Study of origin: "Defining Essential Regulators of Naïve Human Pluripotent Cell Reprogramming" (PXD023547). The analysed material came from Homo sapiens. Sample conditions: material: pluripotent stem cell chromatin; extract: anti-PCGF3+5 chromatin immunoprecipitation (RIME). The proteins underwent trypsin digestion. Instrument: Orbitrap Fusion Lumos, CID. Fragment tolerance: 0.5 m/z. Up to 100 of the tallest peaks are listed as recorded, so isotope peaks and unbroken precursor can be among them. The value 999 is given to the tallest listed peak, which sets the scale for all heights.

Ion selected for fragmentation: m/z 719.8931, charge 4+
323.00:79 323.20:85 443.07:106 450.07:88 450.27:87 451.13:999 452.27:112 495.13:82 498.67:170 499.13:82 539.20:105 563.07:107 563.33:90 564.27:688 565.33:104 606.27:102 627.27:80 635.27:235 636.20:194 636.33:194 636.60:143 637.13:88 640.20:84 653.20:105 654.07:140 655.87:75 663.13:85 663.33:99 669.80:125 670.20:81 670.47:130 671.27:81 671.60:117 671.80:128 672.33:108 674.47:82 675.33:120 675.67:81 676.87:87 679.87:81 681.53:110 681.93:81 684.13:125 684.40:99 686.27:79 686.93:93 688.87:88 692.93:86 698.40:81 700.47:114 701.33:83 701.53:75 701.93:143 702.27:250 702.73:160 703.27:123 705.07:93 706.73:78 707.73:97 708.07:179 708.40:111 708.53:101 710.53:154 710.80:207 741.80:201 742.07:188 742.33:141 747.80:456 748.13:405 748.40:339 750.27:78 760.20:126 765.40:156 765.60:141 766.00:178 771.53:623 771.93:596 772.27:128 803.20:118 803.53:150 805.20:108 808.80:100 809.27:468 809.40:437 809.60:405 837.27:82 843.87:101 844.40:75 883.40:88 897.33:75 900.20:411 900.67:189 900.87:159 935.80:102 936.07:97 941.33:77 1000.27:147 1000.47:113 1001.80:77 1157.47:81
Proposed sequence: [+304.2071]-STGEAFVQFASQEIAEK[+114.0317]ALK[+304.2071]
ID confidence: weak, 40%
Competing matches: something unlisted (weak, 60%)
Precursor neutral mass: 2875.543 Da
Assignments: 451.13 [y1], 452.27 [y1 13C], 564.27 [y2], 565.33 [y2 13C], 635.27 [y3], 671.80 [b10^2], 750.27 [b5], 803.53 [y11^2], 843.87 [b13^2], 897.33 [b6], 900.20 [b14^2], 935.80 [b15^2], 941.33 [y13^2], 1000.47 [b16^2]